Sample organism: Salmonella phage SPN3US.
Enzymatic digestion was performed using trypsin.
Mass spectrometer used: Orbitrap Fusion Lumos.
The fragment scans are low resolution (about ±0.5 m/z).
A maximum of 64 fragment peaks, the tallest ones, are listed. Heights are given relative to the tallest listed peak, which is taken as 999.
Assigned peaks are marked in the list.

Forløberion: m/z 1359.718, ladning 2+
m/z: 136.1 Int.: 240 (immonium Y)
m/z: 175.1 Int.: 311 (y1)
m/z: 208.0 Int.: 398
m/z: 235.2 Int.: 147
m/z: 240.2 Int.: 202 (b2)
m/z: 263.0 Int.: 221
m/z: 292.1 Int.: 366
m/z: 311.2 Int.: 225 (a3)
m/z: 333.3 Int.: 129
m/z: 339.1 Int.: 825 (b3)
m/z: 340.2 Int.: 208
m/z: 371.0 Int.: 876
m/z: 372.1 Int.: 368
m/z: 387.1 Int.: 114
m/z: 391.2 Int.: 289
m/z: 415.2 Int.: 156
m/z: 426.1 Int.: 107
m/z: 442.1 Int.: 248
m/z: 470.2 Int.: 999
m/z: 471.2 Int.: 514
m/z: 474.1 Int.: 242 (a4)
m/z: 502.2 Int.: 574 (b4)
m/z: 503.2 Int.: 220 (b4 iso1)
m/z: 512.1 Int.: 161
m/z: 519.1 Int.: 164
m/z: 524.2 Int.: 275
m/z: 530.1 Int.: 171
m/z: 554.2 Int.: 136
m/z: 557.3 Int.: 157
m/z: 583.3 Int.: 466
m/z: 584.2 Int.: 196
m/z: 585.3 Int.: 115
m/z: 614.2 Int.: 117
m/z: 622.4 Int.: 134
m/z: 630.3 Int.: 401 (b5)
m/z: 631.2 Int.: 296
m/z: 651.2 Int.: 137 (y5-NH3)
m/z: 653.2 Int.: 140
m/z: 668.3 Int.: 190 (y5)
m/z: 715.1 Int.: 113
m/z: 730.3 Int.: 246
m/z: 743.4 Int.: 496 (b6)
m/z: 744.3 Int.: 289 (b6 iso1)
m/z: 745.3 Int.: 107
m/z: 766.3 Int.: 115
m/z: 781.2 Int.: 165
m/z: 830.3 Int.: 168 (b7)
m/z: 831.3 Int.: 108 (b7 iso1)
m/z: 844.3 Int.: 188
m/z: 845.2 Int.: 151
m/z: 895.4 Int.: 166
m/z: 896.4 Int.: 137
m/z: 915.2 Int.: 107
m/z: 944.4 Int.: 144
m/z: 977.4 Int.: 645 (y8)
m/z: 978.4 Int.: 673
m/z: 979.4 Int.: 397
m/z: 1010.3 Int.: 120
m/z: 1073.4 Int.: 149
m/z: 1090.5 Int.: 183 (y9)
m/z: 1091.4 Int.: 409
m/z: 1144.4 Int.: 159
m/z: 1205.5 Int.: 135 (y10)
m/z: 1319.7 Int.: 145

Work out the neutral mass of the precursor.
2717.421 Da, where the mass equals 2 times (m/z − 1.00728).

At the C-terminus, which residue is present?
Arginine, written R.

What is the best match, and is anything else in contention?
* (pyro)-QQVYQLSEVVDKLDIPVLC(cam)YGLR, 99%